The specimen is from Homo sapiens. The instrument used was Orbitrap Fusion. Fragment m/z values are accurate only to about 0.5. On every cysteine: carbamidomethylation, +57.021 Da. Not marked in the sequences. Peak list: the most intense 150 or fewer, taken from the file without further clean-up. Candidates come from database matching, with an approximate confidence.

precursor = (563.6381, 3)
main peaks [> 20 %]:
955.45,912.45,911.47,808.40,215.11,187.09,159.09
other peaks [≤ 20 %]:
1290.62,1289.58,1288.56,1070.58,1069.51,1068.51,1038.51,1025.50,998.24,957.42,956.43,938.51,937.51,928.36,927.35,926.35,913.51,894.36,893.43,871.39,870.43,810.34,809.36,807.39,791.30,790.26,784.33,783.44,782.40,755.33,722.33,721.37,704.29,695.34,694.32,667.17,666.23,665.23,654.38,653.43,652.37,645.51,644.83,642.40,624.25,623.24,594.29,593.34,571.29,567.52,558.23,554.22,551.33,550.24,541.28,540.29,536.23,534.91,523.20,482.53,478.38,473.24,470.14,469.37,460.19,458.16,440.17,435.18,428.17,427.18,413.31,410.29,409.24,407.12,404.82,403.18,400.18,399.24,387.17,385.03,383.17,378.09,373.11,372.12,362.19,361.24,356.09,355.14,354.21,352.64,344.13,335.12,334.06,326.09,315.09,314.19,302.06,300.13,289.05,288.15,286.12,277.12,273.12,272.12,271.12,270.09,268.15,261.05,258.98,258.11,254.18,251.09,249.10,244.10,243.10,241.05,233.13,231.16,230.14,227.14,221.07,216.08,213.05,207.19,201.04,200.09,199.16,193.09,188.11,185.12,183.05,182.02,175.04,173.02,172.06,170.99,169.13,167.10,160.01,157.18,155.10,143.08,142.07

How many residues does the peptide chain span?
Residues: 15.

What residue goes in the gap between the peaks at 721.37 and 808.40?
The step is 87.03; serine (S) has residue mass 87.03 and matches it.

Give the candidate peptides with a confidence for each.
SVTLGYLFSQGHLTR[Label:13C(6)15N(4)] (prob. 99%)

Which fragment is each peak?
159.09 [a2], 185.12 [y1], 187.09 [b2], 268.15 [y2-H2O], 286.12 [y2], 288.15 [b3], 383.17 [b4-H2O], 399.24 [y3], 458.16 [b5], 478.38 [y8++], 536.23 [y4], 593.34 [y5], 594.29 [y5 iso1], 644.83 [y11++], 721.37 [y6], 722.33 [y6 iso1], 808.40 [y7], 809.36 [y7 iso1], 955.45 [y8], 956.43 [y8 iso1], 1068.51 [y9], 1069.51 [y9 iso1], 1288.56 [y11], 1289.58 [y11 iso1]

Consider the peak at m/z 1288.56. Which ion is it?
The identity of the m/z 1288.56 peak is y11: the last 11 residues (GYLFSQGHLTR), charge 1+.

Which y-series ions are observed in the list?
y1, y2, y3, y4, y5, y6, y7, y8, y9 and y11.

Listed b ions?
b2, b3 and b5.